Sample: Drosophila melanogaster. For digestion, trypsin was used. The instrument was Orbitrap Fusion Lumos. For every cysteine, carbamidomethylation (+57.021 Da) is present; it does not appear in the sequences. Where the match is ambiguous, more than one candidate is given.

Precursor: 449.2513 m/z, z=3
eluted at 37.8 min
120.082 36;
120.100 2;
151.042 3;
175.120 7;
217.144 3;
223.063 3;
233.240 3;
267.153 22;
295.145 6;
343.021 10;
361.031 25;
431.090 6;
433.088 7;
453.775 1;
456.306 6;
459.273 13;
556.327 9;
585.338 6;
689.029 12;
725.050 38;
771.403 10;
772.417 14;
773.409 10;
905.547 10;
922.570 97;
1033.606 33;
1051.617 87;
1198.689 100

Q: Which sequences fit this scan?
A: FFEPIRPANVR (confidence 99%)

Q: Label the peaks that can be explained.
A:
| m/z | ion |
|---|---|
| 1198.689 | y10+ |
| 922.570 | y8+ |
| 1051.617 | y9+ |
| 120.082 | imm. F |
| 1033.606 | y9-H2O+ |
| 267.153 | a2+ |
| 772.417 | b6-H2O+ |
| 459.273 | y4+ |
| 773.409 | b6-NH3+ |
| 905.547 | y8-NH3+ |
| 556.327 | y5+ |
| 175.120 | y1+ |
| 295.145 | b2+ |